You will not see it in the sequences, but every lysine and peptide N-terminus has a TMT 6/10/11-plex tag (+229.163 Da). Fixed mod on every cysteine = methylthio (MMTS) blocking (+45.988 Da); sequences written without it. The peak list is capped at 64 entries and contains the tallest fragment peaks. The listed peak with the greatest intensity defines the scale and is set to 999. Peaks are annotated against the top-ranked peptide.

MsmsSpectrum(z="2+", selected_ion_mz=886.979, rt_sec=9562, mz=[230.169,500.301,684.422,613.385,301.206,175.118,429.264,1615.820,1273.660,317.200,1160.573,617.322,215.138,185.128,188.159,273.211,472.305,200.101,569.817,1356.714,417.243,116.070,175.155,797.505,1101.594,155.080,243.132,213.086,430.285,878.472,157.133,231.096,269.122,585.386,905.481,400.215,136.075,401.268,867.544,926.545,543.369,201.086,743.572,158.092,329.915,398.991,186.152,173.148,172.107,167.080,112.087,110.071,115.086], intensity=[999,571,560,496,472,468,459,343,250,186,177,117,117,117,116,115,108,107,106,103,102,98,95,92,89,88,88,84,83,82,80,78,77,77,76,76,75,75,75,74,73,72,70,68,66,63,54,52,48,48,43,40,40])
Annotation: y1 (175.118), y3 (417.243), y5 (617.322), y10 (1160.573), y11 (1273.660), b1 (301.206), b2 (429.264), b3 (500.301), b4 (613.385), b5 (684.422), b6 (797.505), b7 (926.545), b11 (1356.714), y1-NH3 (158.092), y3-NH3 (400.215), a1 (273.211), a2 (401.268), a3 (472.305), a4 (585.386), p-NH3^2+ (878.472), internal AL-CO (157.133), internal QA-CO (172.107), internal AL (185.128), internal QA (200.101), internal EA (201.086), internal ET-H2O (213.086), internal IE-CO (215.138), internal ET (231.096), internal IE (243.132), immonium R-NH3 (112.087), tag ion (230.169)
Plausible peptides:
1) AQALAIETEAELER	almost certain
Modified residues: only the fixed ones | Molecular formula: C73[13C]4H130N19[15N]O27 | Calculated monoisotopic mass: 1771.9519 Da | Backbone bonds with an ion: 10 of 13 | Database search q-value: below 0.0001 | Precursor neutral mass: 1771.943 Da | Stretches of unproven order: T8-E9, A10-E11, L12-E13

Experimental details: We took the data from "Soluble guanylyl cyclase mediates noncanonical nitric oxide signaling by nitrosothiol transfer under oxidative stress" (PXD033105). The study covers Mus musculus and Rattus norvegicus. Peptides were generated by digestion with trypsin. Spectra from Q Exactive HF.